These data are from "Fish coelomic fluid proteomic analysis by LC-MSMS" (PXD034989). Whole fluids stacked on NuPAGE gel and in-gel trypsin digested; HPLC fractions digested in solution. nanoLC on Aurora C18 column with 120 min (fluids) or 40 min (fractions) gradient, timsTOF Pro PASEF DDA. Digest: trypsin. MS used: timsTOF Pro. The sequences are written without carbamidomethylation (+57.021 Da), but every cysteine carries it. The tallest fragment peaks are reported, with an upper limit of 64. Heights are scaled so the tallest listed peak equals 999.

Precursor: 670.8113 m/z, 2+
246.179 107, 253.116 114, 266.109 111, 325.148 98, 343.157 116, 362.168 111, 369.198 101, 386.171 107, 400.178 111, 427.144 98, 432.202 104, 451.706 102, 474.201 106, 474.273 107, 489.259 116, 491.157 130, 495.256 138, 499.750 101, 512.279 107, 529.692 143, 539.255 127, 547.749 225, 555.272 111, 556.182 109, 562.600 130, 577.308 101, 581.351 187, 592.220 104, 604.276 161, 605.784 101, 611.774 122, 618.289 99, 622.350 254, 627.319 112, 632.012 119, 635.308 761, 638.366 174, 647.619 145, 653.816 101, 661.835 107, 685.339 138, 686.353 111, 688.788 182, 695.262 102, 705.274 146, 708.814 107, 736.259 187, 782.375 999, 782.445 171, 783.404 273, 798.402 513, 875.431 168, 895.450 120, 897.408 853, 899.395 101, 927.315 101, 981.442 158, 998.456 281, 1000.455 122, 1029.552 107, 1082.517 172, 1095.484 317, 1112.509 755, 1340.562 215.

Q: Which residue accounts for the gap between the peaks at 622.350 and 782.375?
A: The spacing comes out at 160.025. That corresponds to cysteine (C) with carbamidomethylation, residue mass 160.031.

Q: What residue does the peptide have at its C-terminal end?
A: Lysine, symbol K.

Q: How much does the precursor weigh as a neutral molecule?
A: 1339.608 Da = 2 × (m/z − 1.00728).

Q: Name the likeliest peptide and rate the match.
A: DINTDCVNYVK (near certain, 99%)

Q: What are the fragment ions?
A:
ion	m/z
y2	246.179
b3-H2O	325.148
b3	343.157
y9-H2O^2	547.749
y10-H2O^2	604.276
y5	622.350
y6	782.375
y7	897.408
y8-NH3	981.442
y8	998.456
y9-NH3	1095.484
y9	1112.509